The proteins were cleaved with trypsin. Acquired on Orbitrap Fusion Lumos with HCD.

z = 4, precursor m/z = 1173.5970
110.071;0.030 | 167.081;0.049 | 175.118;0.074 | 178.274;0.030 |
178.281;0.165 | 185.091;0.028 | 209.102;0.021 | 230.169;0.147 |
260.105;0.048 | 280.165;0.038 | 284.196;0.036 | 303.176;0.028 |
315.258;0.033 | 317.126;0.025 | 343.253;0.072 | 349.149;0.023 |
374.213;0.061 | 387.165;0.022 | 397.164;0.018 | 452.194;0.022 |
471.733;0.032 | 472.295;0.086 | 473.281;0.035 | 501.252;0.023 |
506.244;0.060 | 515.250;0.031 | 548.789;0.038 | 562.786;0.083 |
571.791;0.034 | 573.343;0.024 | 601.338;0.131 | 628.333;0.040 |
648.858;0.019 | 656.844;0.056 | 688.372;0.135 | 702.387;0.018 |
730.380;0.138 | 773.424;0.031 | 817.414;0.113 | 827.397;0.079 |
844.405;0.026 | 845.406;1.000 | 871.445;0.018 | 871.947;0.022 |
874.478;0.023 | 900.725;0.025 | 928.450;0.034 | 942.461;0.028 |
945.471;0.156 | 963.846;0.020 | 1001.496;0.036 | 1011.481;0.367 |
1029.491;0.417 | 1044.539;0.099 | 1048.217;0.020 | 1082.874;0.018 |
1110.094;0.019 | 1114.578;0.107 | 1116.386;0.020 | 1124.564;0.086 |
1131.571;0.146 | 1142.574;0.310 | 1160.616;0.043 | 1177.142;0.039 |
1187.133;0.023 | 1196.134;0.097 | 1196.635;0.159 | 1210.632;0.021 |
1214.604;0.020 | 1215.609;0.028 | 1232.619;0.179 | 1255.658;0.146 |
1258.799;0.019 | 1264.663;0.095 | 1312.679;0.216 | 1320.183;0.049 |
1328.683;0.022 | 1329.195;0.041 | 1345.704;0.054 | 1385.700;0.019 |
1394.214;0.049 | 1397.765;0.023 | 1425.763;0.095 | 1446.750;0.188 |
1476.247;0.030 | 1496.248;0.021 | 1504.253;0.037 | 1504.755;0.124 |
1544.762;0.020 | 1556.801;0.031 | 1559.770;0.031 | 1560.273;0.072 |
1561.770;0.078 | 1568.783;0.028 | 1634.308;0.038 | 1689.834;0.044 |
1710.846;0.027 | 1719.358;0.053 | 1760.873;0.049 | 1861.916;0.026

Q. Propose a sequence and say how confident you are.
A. (tmt)-LEEEDPSLLGLMQGYMQHATK(tmt)TAQDTLTSVQESQVAQR - 0.99

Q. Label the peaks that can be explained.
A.
ion	m/z
y1 +R	175.118
y2 +Q	303.176
y3 +A	374.213
y4 +V	473.281
y6 +SQ	688.372
y7 +E	817.414
y8 +Q	945.471
y9 +V	1044.539
y10 +S	1131.571
y11 +T	1232.619
y12 +L	1345.704
y13 +T	1446.750
y14 +D	1561.770
y15 +Q	1689.834
y16 +A	1760.873
y17 +T	1861.916
y18²⁺ +K(tmt)	1110.094
y19²⁺ +T	1160.616
y20²⁺ +A	1196.134
y21²⁺ +H	1264.663
y22²⁺ +Q	1328.683
y23²⁺ +M	1394.214
y25²⁺ +GY	1504.253
b1 +(tmt)-L	343.253
b2 +E	472.295
b3 +E	601.338
b4 +E	730.380
b5 +D	845.406
b6 +P	942.461
b7 +S	1029.491
b8 +L	1142.574
b9 +L	1255.658
b10 +G	1312.679
b11 +L	1425.763
b12 +M	1556.801
y8-NH3	928.450
y11-H2O	1214.604
y14-NH3	1544.762
y20-H2O²⁺	1187.133
y22-NH3²⁺	1320.183
y23-NH3²⁺	1385.700
y26-NH3²⁺	1559.770
b5-H2O	827.397
b7-H2O	1011.481
b8-H2O	1124.564
a1	315.258
a3	573.343
a4	702.387
a7	1001.496
a8	1114.578
a11	1397.765
int(PS-H2O)	167.081
int(PS)	185.091
int(HA)	209.102
int(MQ)	260.105
int(LLG)	284.196
int(MQG)	317.126
int(QGY)	349.149
int(MQH)	397.164
immonium H	110.071
intact tag	230.169
y20²⁺ M+1	1196.635
y11-H2O M+1	1215.609
y22²⁺ M+1	1329.195
y25²⁺ M+1	1504.755
y26-NH3²⁺ M+1	1560.273

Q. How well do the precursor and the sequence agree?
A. Theoretical m/z 1173.5979; mass error -0.8 ppm.

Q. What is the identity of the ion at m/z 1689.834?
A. At m/z 1689.834 the ion is y15, which denotes the last 15 residues (QDTLTSVQESQVAQR), charge 1+.

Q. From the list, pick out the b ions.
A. b1, b2, b3, b4, b5, b6, b7, b8, b9, b10, b11 and b12.

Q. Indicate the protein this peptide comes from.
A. Apolipoprotein C-III (APOC3, P12279, Canis lupus), residues 21 to 58.